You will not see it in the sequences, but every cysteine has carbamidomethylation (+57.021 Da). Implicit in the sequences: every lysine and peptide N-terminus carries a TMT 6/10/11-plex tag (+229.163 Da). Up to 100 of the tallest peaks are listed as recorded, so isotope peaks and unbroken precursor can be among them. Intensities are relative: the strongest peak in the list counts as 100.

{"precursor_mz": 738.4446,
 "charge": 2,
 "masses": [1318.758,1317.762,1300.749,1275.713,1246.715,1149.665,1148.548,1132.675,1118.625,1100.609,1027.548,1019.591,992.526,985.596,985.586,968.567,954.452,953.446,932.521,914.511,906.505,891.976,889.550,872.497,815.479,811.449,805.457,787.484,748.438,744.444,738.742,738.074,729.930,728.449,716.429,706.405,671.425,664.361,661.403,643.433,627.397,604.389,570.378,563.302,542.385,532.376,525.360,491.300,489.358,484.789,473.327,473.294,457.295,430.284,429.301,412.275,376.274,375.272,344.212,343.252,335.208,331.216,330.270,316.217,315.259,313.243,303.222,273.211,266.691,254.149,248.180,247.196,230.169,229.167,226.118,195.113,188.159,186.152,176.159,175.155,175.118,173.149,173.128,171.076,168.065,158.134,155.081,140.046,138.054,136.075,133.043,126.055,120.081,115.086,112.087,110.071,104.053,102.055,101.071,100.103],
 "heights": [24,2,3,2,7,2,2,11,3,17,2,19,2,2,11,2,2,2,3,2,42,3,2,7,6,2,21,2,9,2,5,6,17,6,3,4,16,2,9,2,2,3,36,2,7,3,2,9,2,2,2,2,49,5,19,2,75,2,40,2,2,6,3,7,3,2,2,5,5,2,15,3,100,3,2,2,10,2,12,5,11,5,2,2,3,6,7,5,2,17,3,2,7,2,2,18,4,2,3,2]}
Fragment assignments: 376.274 = y1 | 491.300 = y2 | 604.389 = y3 | 661.403 = y4 | 748.438 = y5 | 805.457 = y6 | 906.505 = y7 | 1019.591 = y8 | 1132.675 = y9 | 344.212 = b1 | 457.295 = b2 | 570.378 = b3 | 671.425 = b4 | 728.449 = b5 | 815.479 = b6 | 872.497 = b7 | 985.586 = b8 | 1100.609 = b9 | 473.294 = y2-H2O | 316.217 = a1 | 429.301 = a2 | 542.385 = a3 | 643.433 = a4 | 787.484 = a6 | 729.930 = p-NH3(2+) | 230.169 = whole tag
Potential peptides:
* NLITGSGLDK, probability 99%
PTMs: only the fixed ones
Calculated monoisotopic mass: 1474.8761 Da
Error: -1.0 ppm
Bonds covered: 9 of 9
Protein match: Uncharacterized protein (NEMVEDRAFT_v1g238047, A7RG96)
Cleavage: one end was not made by the enzyme

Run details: Material from Nematostella vectensis was analysed. Sample conditions: material: decellularized mesoglea (extracellular matrix). The protease used was trypsin. Measured on Q Exactive.